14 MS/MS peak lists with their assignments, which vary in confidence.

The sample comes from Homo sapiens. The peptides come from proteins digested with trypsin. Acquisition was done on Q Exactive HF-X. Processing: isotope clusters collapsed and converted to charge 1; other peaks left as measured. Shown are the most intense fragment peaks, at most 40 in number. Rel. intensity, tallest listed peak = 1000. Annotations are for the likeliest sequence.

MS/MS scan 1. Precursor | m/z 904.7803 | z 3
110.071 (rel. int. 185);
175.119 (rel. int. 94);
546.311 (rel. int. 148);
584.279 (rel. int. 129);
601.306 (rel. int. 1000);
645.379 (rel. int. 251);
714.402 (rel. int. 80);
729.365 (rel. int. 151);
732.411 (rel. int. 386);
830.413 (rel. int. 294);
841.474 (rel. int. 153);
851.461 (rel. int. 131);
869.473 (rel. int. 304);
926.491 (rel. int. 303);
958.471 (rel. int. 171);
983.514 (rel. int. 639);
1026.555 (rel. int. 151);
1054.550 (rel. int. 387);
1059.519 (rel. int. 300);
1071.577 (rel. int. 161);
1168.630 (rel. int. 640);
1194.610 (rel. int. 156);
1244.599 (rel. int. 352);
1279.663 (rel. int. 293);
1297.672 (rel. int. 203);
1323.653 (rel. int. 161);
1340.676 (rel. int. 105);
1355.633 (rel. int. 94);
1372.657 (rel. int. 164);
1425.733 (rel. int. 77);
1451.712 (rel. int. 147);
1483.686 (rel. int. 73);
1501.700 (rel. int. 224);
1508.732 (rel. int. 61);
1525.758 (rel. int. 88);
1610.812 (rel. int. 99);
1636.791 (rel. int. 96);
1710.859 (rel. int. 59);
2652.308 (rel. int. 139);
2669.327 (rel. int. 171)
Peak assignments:
y1	175.12
y6	601.31
y7	729.37
y8	830.41
y9	958.47
y10	1059.52
y12	1244.60
b3	546.31
b4	645.38
b5	732.41
b6	869.47
b7	926.49
b8	983.51
b9	1054.55
b13	1525.76
y6-NH3	584.28
y13-H2O	1355.63
b5-H2O	714.40
b6-H2O	851.46
b12-NH3	1451.71
b13-NH3	1508.73
b14-NH3	1636.79
a6	841.47
a9	1026.56
imm(H)	110.07
ID: (+229.16)-SQTVSHGGAREQ(+0.98)GQTQTQPGSGQR (0.70) or (+229.16)-SQTVSHGGAREQGQTQTQPGSGQR selected as M+1 (0.20)
Protein: Cornulin (CRNN, Q9UBG3); Residues: 363-386; Protein's organism: Homo sapiens

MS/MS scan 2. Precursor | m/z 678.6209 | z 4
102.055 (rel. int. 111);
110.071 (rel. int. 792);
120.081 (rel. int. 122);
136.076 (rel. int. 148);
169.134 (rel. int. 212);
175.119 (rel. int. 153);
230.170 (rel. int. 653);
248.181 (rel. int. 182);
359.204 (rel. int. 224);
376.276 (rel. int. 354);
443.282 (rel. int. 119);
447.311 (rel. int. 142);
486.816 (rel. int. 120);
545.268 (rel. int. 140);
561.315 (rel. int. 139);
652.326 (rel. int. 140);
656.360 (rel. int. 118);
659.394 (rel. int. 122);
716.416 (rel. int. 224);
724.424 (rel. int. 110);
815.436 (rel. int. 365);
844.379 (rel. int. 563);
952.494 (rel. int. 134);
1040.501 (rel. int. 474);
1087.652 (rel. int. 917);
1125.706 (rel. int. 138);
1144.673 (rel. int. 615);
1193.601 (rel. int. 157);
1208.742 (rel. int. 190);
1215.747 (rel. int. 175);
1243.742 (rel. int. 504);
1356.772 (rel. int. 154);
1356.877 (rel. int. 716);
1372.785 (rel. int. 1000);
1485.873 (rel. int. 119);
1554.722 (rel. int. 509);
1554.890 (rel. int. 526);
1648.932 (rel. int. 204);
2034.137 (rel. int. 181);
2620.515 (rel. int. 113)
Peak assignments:
y1	175.12
y3	359.20
y5	545.27
y8	844.38
y10	1040.50
b5²⁺	486.82
b6	1087.65
b7	1144.67
b8	1243.74
b9	1372.79
b10	1485.87
b11-H2O	1554.89
a8	1215.75
imm(E)	102.06
tag ion	230.17
ID: (+229.16)-K(+229.16)QSVAN(+0.98)GVEISVPVPSDADSPR (0.98)
Bond coverage: 11 of 21; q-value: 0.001; Protein: AP-1 complex subunit mu-2 (AP1M2, Q9Y6Q5); Residues: 303-324; Protein's organism: Homo sapiens

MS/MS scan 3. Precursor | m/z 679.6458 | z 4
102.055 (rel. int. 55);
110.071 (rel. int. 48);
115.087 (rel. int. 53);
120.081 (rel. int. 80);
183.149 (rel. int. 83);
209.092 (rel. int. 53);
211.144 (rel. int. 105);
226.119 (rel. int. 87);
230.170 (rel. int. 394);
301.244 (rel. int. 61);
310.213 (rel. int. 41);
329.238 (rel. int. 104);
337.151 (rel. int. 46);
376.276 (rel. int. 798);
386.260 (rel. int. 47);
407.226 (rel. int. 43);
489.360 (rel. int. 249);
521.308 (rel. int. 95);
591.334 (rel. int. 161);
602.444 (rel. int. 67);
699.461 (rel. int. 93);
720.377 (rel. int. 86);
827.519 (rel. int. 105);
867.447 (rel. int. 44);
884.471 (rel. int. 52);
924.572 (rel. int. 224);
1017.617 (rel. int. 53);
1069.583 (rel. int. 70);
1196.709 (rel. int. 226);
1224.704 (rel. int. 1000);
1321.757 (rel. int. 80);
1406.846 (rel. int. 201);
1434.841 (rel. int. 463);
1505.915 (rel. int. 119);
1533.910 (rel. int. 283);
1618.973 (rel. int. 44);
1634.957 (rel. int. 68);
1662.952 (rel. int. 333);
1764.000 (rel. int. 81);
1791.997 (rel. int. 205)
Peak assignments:
y1	376.28
y2	489.36
y3	602.44
y4	699.46
y5	827.52
y6	924.57
b1	329.24
b3	591.33
b4	720.38
b5	867.45
b6	1224.70
b7	1321.76
b8	1434.84
b9	1533.91
b10	1662.95
b11	1792.00
a1	301.24
a6	1196.71
a8	1406.85
a9	1505.92
a10	1634.96
a11	1764.00
internal-PL-CO	183.15
internal-PL	211.14
internal-PQ	226.12
internal-PLV	310.21
imm(E)	102.06
imm(F)	120.08
tag ion	230.17
ID: (+229.16)-VFDEFK(+229.16)PLVEEPQN(-17.03)LIK(+229.16) (0.60) or (+229.16)-VFDEFK(+229.16)PLVEEPQ(-17.03)NLIK(+229.16) (0.15)

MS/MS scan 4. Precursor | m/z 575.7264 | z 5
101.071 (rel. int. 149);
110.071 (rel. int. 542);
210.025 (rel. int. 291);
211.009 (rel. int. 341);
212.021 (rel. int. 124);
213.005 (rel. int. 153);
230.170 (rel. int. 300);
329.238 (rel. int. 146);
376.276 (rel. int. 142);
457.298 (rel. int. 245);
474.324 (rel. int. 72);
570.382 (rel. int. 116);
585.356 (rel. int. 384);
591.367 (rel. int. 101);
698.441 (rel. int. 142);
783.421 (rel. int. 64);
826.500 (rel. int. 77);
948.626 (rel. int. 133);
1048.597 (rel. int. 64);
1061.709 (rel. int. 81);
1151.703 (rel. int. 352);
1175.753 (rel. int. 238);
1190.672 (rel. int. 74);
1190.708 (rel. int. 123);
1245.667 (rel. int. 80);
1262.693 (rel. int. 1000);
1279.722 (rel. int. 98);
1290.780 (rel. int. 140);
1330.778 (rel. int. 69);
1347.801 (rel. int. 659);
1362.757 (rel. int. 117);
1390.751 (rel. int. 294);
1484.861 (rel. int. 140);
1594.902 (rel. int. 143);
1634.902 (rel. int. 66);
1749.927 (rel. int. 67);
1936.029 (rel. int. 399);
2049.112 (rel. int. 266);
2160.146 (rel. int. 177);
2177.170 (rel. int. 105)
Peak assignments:
y1	376.28
y3	591.37
y4	948.63
y5	1061.71
y6	1175.75
y7	1290.78
y8	1347.80
y9	1484.86
y11	1749.93
y13	1936.03
y14	2049.11
y15	2177.17
b1	329.24
b2	457.30
b3	585.36
b4	698.44
b5	826.50
b9	1262.69
b10	1390.75
y8-NH3	1330.78
y10-H2O	1594.90
y15-NH3	2160.15
b9-NH3	1245.67
a10	1362.76
imm(Q)	101.07
imm(H)	110.07
tag ion	230.17
ID: (+229.16)-VQQLQISVDQHGDNLK(+229.16)NTK(+229.16) with a sodium ion in place of a proton (+21.982 Da) (unlocalised) (0.90)
Protein: Keratin, type II cytoskeletal 4 (KRT4, P19013); Residues: 334-352; Protein's organism: Homo sapiens

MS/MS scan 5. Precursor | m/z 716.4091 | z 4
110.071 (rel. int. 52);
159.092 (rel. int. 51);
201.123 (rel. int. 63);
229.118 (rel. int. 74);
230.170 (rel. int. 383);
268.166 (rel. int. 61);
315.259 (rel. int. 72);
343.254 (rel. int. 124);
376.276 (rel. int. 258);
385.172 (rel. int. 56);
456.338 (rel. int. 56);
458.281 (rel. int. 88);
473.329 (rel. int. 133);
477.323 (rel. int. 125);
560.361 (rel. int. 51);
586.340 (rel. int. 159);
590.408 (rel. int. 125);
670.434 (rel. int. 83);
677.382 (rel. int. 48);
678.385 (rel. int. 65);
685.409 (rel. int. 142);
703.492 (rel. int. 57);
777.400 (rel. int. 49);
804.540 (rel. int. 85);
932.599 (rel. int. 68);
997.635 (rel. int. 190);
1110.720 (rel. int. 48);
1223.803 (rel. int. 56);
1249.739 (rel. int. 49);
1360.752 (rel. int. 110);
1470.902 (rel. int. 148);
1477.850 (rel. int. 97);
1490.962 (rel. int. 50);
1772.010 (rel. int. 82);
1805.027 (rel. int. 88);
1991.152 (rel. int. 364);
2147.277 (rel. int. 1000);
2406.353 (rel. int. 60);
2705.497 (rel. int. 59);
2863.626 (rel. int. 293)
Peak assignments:
y1	376.28
y2	473.33
y3	560.36
b1	343.25
b2	458.28
y5-NH3	685.41
a1	315.26
imm(W)	159.09
tag ion	230.17
ID: (+229.16)-IDLYDVRRRPWYIQGAASPK(+229.16) (0.90)
Bond coverage: 5 of 19

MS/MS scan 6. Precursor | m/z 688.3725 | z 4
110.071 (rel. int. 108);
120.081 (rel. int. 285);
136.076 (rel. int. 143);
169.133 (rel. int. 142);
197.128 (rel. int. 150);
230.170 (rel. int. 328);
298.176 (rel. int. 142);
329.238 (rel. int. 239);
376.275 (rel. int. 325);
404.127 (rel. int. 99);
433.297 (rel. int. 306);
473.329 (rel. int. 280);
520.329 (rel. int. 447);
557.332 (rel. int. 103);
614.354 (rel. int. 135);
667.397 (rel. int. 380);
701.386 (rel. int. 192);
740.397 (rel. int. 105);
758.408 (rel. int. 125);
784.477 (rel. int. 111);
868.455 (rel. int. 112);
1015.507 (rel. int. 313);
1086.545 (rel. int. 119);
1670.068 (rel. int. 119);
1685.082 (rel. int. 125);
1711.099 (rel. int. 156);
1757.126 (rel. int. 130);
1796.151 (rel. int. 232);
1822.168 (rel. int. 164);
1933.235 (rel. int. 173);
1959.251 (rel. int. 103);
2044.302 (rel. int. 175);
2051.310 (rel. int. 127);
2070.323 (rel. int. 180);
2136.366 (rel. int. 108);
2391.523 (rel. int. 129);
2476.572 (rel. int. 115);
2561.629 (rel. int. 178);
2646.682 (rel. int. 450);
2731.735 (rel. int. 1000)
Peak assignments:
y1	376.28
y2	433.30
y3	520.33
y4	667.40
b1	329.24
b3	557.33
b4	614.35
b5	701.39
b6	758.41
b8	1015.51
b9	1086.55
b6-H2O	740.40
b7-H2O	868.46
internal-PVT	298.18
imm(F)	120.08
tag ion	230.17
ID: (+229.16)-VPMGSGQEAAVPVTWTEIFSGK(+229.16) selected as M+1 (0.99)
Bond coverage: 11 of 21; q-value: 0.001; Protein: Tyrosine-protein phosphatase non-receptor type 23 (PTPN23, Q9H3S7); Residues: 82-103; Protein's organism: Homo sapiens

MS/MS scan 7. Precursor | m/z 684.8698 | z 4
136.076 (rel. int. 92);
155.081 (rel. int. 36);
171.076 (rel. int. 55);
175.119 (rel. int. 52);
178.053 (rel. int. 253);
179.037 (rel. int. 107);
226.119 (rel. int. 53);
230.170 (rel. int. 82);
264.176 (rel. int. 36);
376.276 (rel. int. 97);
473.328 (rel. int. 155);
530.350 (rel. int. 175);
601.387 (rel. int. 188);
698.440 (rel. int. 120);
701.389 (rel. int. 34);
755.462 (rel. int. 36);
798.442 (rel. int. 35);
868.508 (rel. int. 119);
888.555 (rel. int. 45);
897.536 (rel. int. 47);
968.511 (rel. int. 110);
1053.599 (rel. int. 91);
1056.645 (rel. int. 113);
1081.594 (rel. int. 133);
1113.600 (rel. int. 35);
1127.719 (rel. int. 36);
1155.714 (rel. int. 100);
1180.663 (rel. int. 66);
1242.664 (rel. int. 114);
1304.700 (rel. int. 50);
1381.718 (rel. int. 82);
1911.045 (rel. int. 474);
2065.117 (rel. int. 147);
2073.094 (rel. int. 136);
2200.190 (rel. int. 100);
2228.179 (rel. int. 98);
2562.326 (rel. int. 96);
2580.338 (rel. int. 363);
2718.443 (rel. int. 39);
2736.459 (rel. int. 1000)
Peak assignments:
y1	175.12
y10	1242.66
b10	1113.60
b13	1381.72
b23	2562.33
b8-NH3	968.51
p	2736.46
tag ion	230.17
ID: (+229.16)-GAP(+15.99)GFRGPAGPNGIP(+15.99)GEK(+229.16)GPAGER (0.25) or (+229.16)-GAPGFRGP(+15.99)AGPNGIP(+15.99)GEK(+229.16)GPAGER (0.05)

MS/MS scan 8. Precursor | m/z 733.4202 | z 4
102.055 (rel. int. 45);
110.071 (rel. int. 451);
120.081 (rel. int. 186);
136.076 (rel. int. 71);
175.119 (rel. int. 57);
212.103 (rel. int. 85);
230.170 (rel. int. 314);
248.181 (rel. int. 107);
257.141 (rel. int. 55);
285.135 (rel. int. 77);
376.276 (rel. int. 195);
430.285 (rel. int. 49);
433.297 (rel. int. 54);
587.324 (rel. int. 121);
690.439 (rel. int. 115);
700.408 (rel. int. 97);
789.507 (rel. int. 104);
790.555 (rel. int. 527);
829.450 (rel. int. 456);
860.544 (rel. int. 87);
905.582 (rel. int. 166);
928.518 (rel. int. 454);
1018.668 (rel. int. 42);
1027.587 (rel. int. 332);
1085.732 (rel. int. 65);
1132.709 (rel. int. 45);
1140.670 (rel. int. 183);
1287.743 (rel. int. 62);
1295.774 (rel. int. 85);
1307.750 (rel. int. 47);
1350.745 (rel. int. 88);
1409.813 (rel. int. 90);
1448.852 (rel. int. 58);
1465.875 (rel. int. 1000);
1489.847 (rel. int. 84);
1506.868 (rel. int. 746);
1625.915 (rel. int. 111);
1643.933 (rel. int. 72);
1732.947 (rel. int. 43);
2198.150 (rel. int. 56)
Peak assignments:
y1	376.28
y3	790.56
y4	905.58
y5	1018.67
y6	1132.71
y7	1295.77
y8	1409.81
y9	1506.87
y10	1643.93
b3	587.32
b4	700.41
b5	829.45
b6	928.52
b7	1027.59
b8	1140.67
b9	1287.74
b17	2198.15
y9-NH3	1489.85
a2	430.29
internal-PN	212.10
internal-FH-CO	257.14
internal-FH	285.14
imm(E)	102.06
imm(H)	110.07
imm(F)	120.08
imm(Y)	136.08
tag ion	230.17
ID: (+229.16)-DLEIEVVLFHPNYNIN(+0.98)GK(+229.16)K(+229.16) (0.99)
Bond coverage: 16 of 18; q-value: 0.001; Protein: Complement factor B (CFB, P00751); Residues: 547-565; Protein's organism: Homo sapiens

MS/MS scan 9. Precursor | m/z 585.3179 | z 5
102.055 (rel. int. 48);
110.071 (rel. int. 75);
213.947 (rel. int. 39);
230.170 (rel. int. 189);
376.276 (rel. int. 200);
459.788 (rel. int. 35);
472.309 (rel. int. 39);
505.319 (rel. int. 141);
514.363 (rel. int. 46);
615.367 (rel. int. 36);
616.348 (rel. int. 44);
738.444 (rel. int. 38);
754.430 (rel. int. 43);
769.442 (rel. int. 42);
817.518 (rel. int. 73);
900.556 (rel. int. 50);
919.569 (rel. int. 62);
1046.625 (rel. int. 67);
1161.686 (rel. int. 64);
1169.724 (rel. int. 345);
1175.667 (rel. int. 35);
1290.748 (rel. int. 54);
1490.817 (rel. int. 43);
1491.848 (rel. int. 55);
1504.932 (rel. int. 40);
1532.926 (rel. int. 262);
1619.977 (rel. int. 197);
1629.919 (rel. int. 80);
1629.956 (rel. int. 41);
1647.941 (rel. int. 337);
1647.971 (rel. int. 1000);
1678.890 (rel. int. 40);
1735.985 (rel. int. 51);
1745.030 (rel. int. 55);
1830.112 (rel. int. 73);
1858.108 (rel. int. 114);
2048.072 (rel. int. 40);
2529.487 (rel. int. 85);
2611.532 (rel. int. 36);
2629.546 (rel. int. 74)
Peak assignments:
y1	376.28
y2	505.32
b7	1290.75
b10	1678.89
y3-H2O	615.37
y3-NH3	616.35
imm(E)	102.06
imm(H)	110.07
tag ion	230.17
ID: (+229.16)-YK(+229.16)PVTN(+0.98)QVEC(+57.02)HPYLTQEK(+229.16) (0.40) or (+229.16)-YK(+229.16)PVTNQ(+0.98)VEC(+57.02)HPYLTQEK(+229.16) (0.15)

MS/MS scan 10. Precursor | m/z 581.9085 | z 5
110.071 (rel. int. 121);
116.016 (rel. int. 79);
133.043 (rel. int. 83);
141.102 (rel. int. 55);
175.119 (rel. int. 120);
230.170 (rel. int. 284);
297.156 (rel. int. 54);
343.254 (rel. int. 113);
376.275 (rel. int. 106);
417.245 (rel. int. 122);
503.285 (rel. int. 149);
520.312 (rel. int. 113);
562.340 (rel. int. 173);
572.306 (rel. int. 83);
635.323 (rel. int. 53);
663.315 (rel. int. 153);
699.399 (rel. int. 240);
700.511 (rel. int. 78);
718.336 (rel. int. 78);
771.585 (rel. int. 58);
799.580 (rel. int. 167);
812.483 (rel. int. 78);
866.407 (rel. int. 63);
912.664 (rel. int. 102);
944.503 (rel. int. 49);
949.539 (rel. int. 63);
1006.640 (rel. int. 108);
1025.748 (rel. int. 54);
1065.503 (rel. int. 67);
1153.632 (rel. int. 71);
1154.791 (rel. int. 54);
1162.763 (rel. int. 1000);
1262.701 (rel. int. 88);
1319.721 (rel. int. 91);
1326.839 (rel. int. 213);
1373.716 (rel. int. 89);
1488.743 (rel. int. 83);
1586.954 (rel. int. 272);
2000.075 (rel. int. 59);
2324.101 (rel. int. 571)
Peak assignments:
y1	376.28
y3	562.34
y4	699.40
y5	812.48
y6	949.54
y8	1153.63
y10	1373.72
y11	1488.74
y14	2000.08
b1	343.25
b2	503.29
b3	663.32
b6	1262.70
b7	1319.72
a3	635.32
imm(H)	110.07
imm(C(cam))	133.04
tag ion	230.17
ID: (+229.16)-LC(+57.02)C(+57.02)LEK(+229.16)GPN(+0.98)GYGFHLHGEK(+229.16) selected as M+1 (0.90)
Bond coverage: 14 of 18; Protein: Na(+)/H(+) exchange regulatory cofactor NHE-RF1 (NHERF1, O14745); Residues: 14-32; Protein's organism: Homo sapiens

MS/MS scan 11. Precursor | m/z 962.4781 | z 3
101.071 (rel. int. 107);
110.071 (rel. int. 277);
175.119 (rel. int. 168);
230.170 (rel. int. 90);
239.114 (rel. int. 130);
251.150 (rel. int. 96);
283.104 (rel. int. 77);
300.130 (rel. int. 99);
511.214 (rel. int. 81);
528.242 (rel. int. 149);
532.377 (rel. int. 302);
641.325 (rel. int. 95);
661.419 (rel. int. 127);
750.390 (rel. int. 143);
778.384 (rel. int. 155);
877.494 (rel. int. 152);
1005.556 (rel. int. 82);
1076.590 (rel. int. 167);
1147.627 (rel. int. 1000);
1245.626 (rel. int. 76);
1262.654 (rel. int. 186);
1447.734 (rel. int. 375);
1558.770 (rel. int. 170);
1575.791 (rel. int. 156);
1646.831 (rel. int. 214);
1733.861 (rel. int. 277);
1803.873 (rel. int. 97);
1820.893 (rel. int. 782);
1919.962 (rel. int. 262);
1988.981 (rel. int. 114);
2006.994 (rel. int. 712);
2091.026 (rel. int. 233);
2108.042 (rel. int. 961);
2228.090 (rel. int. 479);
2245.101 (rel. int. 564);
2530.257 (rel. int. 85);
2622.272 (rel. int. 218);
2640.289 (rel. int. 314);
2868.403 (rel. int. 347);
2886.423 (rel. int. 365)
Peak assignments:
y1	175.12
y2	532.38
y3	661.42
y5	877.49
y6	1005.56
y7	1076.59
y8	1147.63
y9	1262.65
y11	1447.73
y12	1575.79
y13	1646.83
y14	1733.86
y15	1820.89
y16	1919.96
y17	2006.99
y18	2108.04
y19	2245.10
b5	528.24
b6	641.33
b7	778.38
y9-NH3	1245.63
y12-NH3	1558.77
y15-NH3	1803.87
y17-H2O	1988.98
y18-NH3	2091.03
y19-NH3	2228.09
y23-NH3	2640.29
b5-NH3	511.21
a7	750.39
internal-HT	239.11
internal-LH	251.15
internal-QGN	300.13
imm(Q)	101.07
imm(H)	110.07
tag ion	230.17
ID: LDQGNLHTSVSSAQGQDAAQSEEK(+229.16)R (0.99)
Bond coverage: 18 of 24; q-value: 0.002; Protein: Cornulin (CRNN, Q9UBG3); Residues: 455-479; Protein's organism: Homo sapiens

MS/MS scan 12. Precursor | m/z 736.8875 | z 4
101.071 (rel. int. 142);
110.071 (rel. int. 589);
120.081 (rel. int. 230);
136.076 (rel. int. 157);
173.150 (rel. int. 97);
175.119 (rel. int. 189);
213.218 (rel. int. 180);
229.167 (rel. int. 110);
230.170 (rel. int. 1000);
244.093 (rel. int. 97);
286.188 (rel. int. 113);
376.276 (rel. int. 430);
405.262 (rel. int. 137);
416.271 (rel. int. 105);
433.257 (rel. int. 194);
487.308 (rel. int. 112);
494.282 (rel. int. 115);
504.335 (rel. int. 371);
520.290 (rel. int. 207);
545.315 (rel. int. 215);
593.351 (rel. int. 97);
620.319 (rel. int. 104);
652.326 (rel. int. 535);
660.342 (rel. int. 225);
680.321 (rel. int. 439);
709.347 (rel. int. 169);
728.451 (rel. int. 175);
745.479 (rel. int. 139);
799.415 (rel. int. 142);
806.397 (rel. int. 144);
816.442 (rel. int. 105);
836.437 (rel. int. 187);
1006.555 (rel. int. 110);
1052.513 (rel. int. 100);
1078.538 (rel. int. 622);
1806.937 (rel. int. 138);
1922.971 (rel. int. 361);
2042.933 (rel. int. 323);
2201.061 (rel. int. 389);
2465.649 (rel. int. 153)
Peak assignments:
y1	376.28
y2	504.34
y4	745.48
b2	416.27
b3	545.32
b4	660.34
b5	816.44
b7	1078.54
b11	1806.94
y2-NH3	487.31
y4-NH3	728.45
b5-NH3	799.42
imm(Q)	101.07
imm(F)	120.08
imm(Y)	136.08
tag ion	230.17
ID: (+229.16)-SVEDRFDQQK(+229.16)N(+0.98)DYDQLQK(+229.16) (0.85) or (+229.16)-SVEDRFDQQ(+0.98)K(+229.16)NDYDQLQK(+229.16) (0.05) or (+229.16)-SVEDRFDQ(+0.98)QK(+229.16)NDYDQLQK(+229.16) (0.05)
Bond coverage: 9 of 17; Protein: Desmoplakin (DSP, P15924); Residues: 1127-1144; Protein's organism: Homo sapiens

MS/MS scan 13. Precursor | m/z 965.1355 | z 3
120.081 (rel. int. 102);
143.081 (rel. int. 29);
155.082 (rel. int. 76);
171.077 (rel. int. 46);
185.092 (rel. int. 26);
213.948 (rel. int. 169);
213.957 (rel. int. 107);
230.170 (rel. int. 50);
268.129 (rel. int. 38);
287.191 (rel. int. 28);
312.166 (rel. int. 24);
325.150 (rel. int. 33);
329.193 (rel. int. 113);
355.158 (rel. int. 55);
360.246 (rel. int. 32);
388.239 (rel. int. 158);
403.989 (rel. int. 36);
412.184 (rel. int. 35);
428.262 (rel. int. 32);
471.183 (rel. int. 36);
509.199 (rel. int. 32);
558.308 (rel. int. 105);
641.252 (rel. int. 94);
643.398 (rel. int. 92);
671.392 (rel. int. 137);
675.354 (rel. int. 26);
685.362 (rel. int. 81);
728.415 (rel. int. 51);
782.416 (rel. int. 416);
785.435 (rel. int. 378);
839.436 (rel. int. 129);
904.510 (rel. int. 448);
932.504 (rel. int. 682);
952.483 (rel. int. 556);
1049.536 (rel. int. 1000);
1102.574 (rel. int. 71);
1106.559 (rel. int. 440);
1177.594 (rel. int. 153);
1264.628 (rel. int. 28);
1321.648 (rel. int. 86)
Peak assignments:
y3	329.19
y4	428.26
y7	685.36
y8	782.42
y9	839.44
y10	952.48
y11	1049.54
y12	1106.56
y13	1177.59
y14	1264.63
y15	1321.65
b1	287.19
b2	388.24
b4	558.31
b5	671.39
b6	728.42
b7	785.44
b8	932.50
b10	1102.57
y3-NH3	312.17
a2	360.25
a5	643.40
a8	904.51
internal-P(+15.99)G-CO	143.08
internal-GP	155.08
internal-P(+15.99)G	171.08
internal-PS	185.09
internal-P(+15.99)GP	268.13
internal-GPP(+15.99)G	325.15
internal-P(+15.99)GPS	355.16
internal-P(+15.99)GPSG	412.18
internal-PSGND	471.18
imm(F)	120.08
tag ion	230.17
ID: (+229.16)-GTP(+15.99)GIGGFP(+15.99)GPSGNDGSAGPP(+15.99)GPP(+15.99)GSVGPR (0.70)

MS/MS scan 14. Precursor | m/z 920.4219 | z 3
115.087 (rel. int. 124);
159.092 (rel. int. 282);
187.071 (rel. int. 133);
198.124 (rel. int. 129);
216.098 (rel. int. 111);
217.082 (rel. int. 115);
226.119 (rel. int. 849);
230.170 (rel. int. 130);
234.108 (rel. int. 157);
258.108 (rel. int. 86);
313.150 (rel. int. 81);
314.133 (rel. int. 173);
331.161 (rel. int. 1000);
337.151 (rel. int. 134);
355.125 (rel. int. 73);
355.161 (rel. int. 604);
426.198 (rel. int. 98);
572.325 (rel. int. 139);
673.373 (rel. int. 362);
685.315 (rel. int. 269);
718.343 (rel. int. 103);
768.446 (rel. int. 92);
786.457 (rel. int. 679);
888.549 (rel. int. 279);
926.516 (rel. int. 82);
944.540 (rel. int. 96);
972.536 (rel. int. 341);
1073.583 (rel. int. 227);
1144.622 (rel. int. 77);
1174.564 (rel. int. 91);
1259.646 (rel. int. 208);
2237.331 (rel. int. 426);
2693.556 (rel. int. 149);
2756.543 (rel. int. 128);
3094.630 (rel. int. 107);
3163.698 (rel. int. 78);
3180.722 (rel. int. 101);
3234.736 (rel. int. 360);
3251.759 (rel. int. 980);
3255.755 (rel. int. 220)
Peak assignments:
y2	234.11
y3	331.16
y6	685.32
b3	572.33
b4	673.37
b5	786.46
b6	972.54
b7	1073.58
b8	1144.62
b9	1259.65
y2-H2O	216.10
y2-NH3	217.08
y3-H2O	313.15
y3-NH3	314.13
b5-H2O	768.45
a6	944.54
internal-AD	187.07
internal-PQ-CO	198.12
internal-PQ	226.12
internal-QE	258.11
internal-PQE-H2O	337.15
internal-PQE	355.16
internal-EAPQ	426.20
imm(W)	159.09
tag ion	230.17
ID: (+229.16)-DNLTLWTADN(+0.98)AGEEGGEAPQEPQS (0.70)